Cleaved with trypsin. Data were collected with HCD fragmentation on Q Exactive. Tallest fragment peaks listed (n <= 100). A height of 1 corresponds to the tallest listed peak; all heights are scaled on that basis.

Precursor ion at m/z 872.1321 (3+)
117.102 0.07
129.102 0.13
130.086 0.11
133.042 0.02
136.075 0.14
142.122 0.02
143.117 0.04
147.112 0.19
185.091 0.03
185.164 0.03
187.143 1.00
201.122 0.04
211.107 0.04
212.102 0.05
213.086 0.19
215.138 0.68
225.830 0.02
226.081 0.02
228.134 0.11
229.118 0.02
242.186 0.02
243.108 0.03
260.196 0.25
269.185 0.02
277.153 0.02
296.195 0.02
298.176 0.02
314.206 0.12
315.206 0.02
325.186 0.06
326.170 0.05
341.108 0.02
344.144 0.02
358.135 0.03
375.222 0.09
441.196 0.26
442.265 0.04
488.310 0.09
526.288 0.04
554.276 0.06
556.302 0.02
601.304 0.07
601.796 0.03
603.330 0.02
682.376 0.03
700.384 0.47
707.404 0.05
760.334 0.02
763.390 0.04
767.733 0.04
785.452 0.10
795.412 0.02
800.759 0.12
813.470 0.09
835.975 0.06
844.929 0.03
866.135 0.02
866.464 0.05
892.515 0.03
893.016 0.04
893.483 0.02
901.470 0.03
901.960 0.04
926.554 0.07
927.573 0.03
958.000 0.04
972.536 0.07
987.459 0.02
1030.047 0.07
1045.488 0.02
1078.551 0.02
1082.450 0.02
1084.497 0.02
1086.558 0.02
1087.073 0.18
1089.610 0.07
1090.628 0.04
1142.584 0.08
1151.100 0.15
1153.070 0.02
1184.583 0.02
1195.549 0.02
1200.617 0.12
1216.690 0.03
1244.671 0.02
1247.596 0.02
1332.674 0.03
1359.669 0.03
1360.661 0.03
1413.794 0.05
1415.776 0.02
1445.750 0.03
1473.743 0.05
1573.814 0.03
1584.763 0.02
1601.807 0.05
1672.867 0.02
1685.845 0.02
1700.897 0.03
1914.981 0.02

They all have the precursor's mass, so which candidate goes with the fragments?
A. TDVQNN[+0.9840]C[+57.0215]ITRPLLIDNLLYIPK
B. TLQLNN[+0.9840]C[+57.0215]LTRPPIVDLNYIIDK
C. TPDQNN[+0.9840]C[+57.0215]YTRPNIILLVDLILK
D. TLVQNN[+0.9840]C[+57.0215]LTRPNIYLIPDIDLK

(D)

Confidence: 98%
Fragment annotation: a2 at 187.14, b2 at 215.14, y6 at 700.38, int(PDID) at 441.20, y2 at 260.20, y1 at 147.11, int(PD) at 213.09, y18++ at 1087.07, y19++ at 1151.10, Imm-Y at 136.08, y1-H2O at 129.10, y20++ at 1200.62, b3 at 314.21, y20+++ at 800.76, int(VQ) at 228.13, y1-NH3 at 130.09, y13++ at 785.45, y4 at 488.31, y7 at 813.47, y3 at 375.22, y19-NH3++ at 1142.58, y17++ at 1030.05, y8 at 926.55, y9 at 1089.61, y16++ at 972.54, b10++ at 601.30, y14++ at 835.98, int(PNI) at 325.19, int(PDIDL) at 554.28, int(IPD) at 326.17, parent-NH3+++ at 866.46, int(PN) at 212.10, y12++ at 707.40, y12 at 1413.79, b13++ at 763.39, b4 at 442.27, y15++ M+1 at 893.02, int(DI-CO) at 201.12, b16++ at 958.00, y19+++ at 767.73, b15++ at 901.47, y15++ at 892.52, int(PD-CO) at 185.09, b14++ at 844.93, int(QN) at 243.11, int(QNN[+0.9840]) at 358.14, y6-H2O at 682.38, parent-H2O+++ at 866.14, b16 at 1914.98, b5 at 556.30, b10-NH3 at 1184.58, y2-H2O at 242.19, int(IY) at 277.15, int(DI) at 229.12, Imm-C(cam) at 133.04, y5 at 603.33, b3-H2O at 296.20, int(DID) at 344.14, b9 at 1045.49, y18-NH3++ at 1078.55